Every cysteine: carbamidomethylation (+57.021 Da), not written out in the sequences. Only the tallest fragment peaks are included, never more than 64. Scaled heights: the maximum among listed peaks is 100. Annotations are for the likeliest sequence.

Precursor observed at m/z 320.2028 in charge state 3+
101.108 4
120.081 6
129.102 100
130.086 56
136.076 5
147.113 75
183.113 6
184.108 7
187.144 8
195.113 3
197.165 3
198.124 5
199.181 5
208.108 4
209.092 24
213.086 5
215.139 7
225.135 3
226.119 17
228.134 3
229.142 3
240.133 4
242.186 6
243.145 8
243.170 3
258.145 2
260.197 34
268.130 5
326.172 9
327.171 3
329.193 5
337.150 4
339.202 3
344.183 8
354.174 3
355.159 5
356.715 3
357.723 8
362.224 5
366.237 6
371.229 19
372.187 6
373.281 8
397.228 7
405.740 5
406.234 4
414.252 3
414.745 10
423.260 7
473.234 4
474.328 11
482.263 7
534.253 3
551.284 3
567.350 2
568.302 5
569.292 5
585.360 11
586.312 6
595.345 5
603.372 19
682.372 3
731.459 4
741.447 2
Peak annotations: 147.113 y1 +K, 260.197 y2 +L, 373.281 y3 +L, 187.144 y3++, 474.328 y4 +T, 603.372 y5 +E, 731.459 y6 +K, 366.237 y6++, 423.260 y7++ +N, 228.134 b2 +LN, 129.102 y1-H2O, 130.086 y1-NH3, 242.186 y2-H2O, 243.170 y2-NH3, 585.360 y5-H2O, 357.723 y6-NH3++, 414.252 y7-H2O++, 414.745 y7-NH3++, 339.202 b3-NH3, 569.292 b5-NH3, 682.372 b6-NH3, 215.139 internal-TL, 240.133 internal-KE-H2O, 243.145 internal-NK, 258.145 internal-KE, 326.172 internal-ETL-H2O, 344.183 internal-ETL, 354.174 internal-NKE-H2O, 372.187 internal-NKE, 473.234 internal-NKET, 101.108 imm. K
Candidate: LNKETLLK - 99%
PTMs: none | Calculated mass: 957.5859 Da | Mass error: +0.7 ppm | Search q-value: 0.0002 | Residues whose order the peaks leave open: none

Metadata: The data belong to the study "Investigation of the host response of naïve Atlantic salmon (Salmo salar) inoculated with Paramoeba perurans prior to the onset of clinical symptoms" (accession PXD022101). The sample was obtained from Salmo salar. Naive Atlantic salmon were challenged with the amoeba Paramoeba perurans, the cause of amoebic gill disease, and gill and serum were sampled from unchallenged controls and at 2, 3, 4, 7, 9, 11 and 14 days post-inoculation (four fish per timepoint). Label-free proteomics compared each timepoint with naive controls to characterise the early host immune response. This deposit holds serum runs only. Serum diluted in Tris/SDS buffer, reduced with DTT, FASP clean-up, iodoacetamide alkylation, trypsin digestion, C18 StageTip desalting; 60 min C18 nanoLC gradient, Q Exactive data-dependent top-12 HCD, label-free. Digestion of the proteins employed trypsin. Precursors were fragmented using HCD; instrument: Q Exactive.